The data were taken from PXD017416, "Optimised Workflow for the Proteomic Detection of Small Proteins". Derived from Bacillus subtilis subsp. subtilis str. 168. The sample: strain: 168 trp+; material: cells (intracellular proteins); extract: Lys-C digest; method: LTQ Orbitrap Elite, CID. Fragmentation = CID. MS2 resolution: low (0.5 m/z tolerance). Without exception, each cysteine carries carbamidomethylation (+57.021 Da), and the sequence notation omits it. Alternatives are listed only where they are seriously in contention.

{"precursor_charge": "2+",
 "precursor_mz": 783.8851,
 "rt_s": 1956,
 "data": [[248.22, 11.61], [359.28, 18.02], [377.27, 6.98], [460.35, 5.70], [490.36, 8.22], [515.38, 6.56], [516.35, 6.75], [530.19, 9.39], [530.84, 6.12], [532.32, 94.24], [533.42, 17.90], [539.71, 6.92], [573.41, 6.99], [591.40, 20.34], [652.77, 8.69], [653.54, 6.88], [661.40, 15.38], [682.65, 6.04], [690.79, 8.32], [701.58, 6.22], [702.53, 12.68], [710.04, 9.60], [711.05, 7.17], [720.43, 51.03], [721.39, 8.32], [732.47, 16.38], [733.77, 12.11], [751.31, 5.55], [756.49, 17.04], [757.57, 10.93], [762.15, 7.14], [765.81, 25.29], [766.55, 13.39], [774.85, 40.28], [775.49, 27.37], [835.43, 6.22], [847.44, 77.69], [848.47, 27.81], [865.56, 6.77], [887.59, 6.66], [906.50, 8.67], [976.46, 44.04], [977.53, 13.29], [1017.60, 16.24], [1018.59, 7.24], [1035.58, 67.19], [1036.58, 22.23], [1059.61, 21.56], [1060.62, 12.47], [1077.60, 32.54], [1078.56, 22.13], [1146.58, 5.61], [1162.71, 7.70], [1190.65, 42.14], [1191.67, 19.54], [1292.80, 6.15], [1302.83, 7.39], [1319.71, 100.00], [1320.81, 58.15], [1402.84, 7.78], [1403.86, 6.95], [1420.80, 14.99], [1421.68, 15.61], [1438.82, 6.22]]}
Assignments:
| m/z | ion |
|---|---|
| 248.22 | y2 |
| 359.28 | y3-H2O |
| 377.27 | y3 |
| 490.36 | y4 |
| 515.38 | b4-NH3 |
| 532.32 | b4 |
| 533.42 | b4 isotope |
| 573.41 | y5-H2O |
| 591.40 | y5 |
| 661.40 | b5 |
| 720.43 | y6 |
| 721.39 | y6 isotope |
| 732.47 | b6 |
| 774.85 | p-H2O^2 |
| 835.43 | y7 |
| 847.44 | b7 |
| 848.47 | b7 isotope |
| 906.50 | y8 |
| 976.46 | b8 |
| 977.53 | b8 isotope |
| 1017.60 | y9-H2O |
| 1035.58 | y9 |
| 1036.58 | y9 isotope |
| 1059.61 | b9-H2O |
| 1060.62 | b9-H2O isotope |
| 1077.60 | b9 |
| 1078.56 | b9 isotope |
| 1162.71 | a10 |
| 1190.65 | b10 |
| 1191.67 | b10 isotope |
| 1319.71 | b11 |
| 1320.81 | b11 isotope |
| 1402.84 | b12-H2O |
| 1403.86 | b12-H2O isotope |
| 1420.80 | b12 |
| 1421.68 | b12 isotope |
Peptide matches:
* RLFDEADETLETK, almost certain, 99%
Formula: C67H107N17O26
Error: -1.1 ppm
Cleavages seen: 9 of 12
Species: Bacillus subtilis
Residues the ladder does not order: R1-D4